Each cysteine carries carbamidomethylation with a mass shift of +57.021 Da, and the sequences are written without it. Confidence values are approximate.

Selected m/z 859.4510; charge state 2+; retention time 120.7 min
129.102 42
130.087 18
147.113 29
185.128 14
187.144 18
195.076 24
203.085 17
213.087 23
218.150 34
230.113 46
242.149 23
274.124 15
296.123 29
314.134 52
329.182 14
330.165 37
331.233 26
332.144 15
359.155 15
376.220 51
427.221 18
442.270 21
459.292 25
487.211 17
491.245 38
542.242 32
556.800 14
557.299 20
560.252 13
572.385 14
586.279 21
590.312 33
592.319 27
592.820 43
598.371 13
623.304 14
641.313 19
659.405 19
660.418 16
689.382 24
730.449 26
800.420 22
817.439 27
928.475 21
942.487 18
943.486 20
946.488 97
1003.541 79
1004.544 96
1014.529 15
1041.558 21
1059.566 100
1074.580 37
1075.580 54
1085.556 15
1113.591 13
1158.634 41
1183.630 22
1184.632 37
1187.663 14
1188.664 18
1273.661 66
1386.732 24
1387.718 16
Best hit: ETTLDVIEQVVDGTAK 90%
Formula: C73H124N18O29
Calculated mass: 1716.8782 Da
Mass error: +5.4 ppm
Bond coverage: 12 of 15
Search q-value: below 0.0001
Protein: phosphoenolpyruvate carboxykinase (ATP) (IGS65_001645, A0AAX1K3W5)
Residues: 461-476
Organism: Streptococcus mutans
Neutral mass: 1716.887 Da
Order not shown by the fragments: E1-T3, G13-T14
Assigned peaks: 129.10 = y1-H2O, 130.09 = y1-NH3, 147.11 = y1, 213.09 = b2-H2O, 218.15 = y2, 230.11 = internal-GTA, 314.13 = b3-H2O, 330.17 = internal-TLD, 332.14 = b3, 376.22 = y4, 427.22 = b4-H2O, 491.25 = y5, 542.24 = b5-H2O, 560.25 = b5, 590.31 = y6, 641.31 = b6-H2O, 689.38 = y7, 800.42 = y8-NH3, 817.44 = y8, 928.48 = y9-H2O, 946.49 = y9, 1041.56 = y10-H2O, 1059.57 = y10, 1158.63 = y11, 1273.66 = y12

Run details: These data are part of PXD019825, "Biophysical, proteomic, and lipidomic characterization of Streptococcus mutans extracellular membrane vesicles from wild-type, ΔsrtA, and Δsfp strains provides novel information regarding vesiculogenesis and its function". The sample was sourced from Streptococcus mutans serotype C. Conditions of this sample: material: cytoplasmic membrane; medium: Terleckyj defined medium; genotype: wild type. The protease here was trypsin. Run on Q Exactive HF.